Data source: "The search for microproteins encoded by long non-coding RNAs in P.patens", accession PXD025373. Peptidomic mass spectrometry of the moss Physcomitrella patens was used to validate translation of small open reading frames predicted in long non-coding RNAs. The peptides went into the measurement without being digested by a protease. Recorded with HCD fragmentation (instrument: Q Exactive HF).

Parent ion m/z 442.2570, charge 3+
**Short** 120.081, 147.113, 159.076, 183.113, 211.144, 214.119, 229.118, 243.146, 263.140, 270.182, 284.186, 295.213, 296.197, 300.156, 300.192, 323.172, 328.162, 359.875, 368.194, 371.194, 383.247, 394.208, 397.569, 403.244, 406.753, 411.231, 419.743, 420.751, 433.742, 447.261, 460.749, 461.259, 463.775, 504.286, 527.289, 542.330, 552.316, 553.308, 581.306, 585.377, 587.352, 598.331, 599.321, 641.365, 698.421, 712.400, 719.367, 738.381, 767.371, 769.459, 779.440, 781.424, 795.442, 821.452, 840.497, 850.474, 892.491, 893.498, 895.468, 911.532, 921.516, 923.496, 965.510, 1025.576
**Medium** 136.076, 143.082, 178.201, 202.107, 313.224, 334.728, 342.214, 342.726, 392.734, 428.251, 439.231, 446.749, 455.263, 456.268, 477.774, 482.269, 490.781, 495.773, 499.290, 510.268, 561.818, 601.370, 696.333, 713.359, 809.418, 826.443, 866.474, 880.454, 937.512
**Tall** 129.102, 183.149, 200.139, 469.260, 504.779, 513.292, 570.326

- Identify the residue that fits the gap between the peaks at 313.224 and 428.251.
  The separation is 115.027, consistent with aspartate (D) at residue mass 115.027.

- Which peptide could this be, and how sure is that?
  1. AKIDAAKAAANPIA: 0.99

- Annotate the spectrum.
    183.113 b2-NH3
  200.139 b2
  214.119 int(AAA)
  295.213 b3-H2O
  296.197 b3-NH3
  300.156 int(IDA)
  300.192 y3
  313.224 b3
  328.162 int(AAAN)
  342.214 int(AAKA)
  371.194 int(IDAA)
  420.751 b9^2
  428.251 b4
  447.261 b10-H2O^2
  456.268 b10^2
  499.290 b5
  504.286 b11-H2O^2
  504.779 b11-NH3^2
  513.292 b11^2
  542.330 a6
  552.316 b6-H2O
  561.818 b12^2
  570.326 b6
  698.421 b7
  769.459 b8
  840.497 b9
  911.532 b10
  1025.576 b11

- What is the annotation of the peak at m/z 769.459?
  The peak at m/z 769.459 is assigned to b8, which represents the first 8 residues (AKIDAAKA), charge 1+.

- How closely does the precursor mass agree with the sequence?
  The error is -1.4 ppm, given a calculated m/z of 442.2576.

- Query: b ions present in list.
  b2, b3, b4, b5, b6, b7, b8, b9, b10, b11 and b12.